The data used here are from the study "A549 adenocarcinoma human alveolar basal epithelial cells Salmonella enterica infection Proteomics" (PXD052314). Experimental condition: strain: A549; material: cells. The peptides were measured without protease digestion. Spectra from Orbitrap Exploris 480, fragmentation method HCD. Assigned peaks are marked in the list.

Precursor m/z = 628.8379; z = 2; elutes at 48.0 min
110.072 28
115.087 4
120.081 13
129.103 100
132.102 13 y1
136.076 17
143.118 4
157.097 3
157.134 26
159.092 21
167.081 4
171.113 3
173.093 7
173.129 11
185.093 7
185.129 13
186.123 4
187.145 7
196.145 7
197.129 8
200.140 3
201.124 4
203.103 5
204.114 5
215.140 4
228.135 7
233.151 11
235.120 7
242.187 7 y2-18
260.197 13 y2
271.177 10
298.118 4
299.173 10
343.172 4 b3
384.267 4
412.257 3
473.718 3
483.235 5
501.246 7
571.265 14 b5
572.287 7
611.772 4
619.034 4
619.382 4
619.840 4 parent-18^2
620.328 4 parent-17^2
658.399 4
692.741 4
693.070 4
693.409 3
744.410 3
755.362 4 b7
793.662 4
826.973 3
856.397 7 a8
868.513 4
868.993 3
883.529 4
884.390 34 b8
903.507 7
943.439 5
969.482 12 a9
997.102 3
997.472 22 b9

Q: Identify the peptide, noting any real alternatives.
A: RGEPMPSELKL
Assignment confidence: near certain, 99%

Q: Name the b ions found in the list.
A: b3, b5, b7, b8 and b9.